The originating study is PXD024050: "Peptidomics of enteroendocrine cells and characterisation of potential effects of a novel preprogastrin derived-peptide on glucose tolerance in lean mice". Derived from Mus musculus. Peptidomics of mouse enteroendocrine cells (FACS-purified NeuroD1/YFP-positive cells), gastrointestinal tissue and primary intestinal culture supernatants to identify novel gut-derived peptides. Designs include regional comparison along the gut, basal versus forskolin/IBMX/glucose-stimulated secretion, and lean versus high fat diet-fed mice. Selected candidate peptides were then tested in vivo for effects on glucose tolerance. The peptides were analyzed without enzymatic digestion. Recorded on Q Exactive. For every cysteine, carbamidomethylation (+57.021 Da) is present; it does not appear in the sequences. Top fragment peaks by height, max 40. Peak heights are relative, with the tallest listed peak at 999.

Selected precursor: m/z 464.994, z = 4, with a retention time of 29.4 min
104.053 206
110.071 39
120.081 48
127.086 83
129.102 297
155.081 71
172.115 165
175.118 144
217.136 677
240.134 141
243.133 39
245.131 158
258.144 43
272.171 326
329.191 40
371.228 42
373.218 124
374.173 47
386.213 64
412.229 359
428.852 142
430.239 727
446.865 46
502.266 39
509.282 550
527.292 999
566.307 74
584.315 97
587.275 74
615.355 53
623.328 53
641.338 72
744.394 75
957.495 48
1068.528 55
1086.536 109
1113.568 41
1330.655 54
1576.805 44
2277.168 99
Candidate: MIEKLEKEGSAGGPGTPR (firm, 99%)
Molecular formula: C78H133N23O27S | Intensity explained: 81% | Backbone bonds with an ion: 12 of 17 | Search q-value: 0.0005 | Precursor neutral mass: 1855.947 Da | Residues the ladder does not order: M1-I2, K7-A11
Peak labels: y1 (175.118) | y2 (272.171) | y3 (373.218) | y4 (430.239) | y5 (527.292) | y6 (584.315) | y7 (641.338) | y12 (1113.568) | b2 (245.131) | b3 (374.173) | b4 (502.266) | b5 (615.355) | b6 (744.394) | b13 (1330.655) | y4-H2O (412.229) | y5-H2O (509.282) | y6-H2O (566.307) | y7-H2O (623.328) | a2 (217.136) | internal-GP-CO (127.086) | internal-GP (155.081) | internal-EK-H2O (240.134) | internal-IE (243.133) | internal-EK (258.144) | internal-IEK (371.228) | imm M (104.053)